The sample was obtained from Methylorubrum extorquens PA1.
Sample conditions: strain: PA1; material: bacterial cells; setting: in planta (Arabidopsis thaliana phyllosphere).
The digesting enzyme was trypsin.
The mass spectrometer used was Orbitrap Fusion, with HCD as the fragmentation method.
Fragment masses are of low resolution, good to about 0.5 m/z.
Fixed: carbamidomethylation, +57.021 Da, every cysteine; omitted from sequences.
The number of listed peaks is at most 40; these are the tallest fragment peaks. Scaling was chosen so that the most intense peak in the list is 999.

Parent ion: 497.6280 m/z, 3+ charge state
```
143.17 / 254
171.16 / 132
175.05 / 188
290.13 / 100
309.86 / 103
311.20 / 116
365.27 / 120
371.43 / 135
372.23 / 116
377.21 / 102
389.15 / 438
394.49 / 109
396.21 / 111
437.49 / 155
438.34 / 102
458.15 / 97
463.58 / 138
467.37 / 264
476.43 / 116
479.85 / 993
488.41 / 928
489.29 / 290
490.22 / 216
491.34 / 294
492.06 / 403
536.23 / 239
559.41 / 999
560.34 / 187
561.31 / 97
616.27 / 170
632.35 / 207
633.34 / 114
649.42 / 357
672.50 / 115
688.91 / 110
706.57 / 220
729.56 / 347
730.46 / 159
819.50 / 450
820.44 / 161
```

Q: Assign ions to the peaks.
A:
y2: 290.13
y3: 389.15
y4: 488.41
y5: 559.41
y6: 672.50
y7: 729.56
y7²⁺: 365.27
b2: 171.16
b5: 536.23
b6: 649.42
b8: 819.50
a2: 143.17
prec-H2O³⁺: 492.06
y4 M+1: 489.29
y5 M+1: 560.34
y7 M+1: 730.46
b8 M+1: 820.44

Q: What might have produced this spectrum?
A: LGHDLLLGLAVVRD 99%